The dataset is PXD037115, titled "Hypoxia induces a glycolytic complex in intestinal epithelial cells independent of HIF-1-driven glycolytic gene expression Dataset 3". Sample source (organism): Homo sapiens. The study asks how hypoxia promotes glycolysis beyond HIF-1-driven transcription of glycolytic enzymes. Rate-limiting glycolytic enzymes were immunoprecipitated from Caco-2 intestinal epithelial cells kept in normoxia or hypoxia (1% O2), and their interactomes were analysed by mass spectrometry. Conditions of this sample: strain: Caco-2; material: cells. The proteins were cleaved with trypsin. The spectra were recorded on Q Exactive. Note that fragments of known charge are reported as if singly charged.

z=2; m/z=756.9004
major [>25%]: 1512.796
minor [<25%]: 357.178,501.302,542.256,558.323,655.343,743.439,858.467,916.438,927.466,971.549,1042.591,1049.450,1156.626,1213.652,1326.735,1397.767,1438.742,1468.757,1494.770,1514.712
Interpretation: DALGNAIDGKGPIGSK
Conf.: 99%
Elemental formula: C64H109N19O23
Error: -5.4 ppm
Protein match: ATP synthase F(1) complex subunit alpha, mitochondrial (ATP5F1A, P25705)
Protein positions: 152-167
Species: Homo sapiens
Measured neutral mass: 1511.786 Da
Cleavage: one end was not made by the enzyme
Peak labels:
501.302 y5
558.323 y6
743.439 y8
858.467 y9
971.549 y10
1042.591 y11
1156.626 y12
1213.652 y13
1326.735 y14
1397.767 y15
357.178 b4
542.256 b6
655.343 b7
1512.796 prec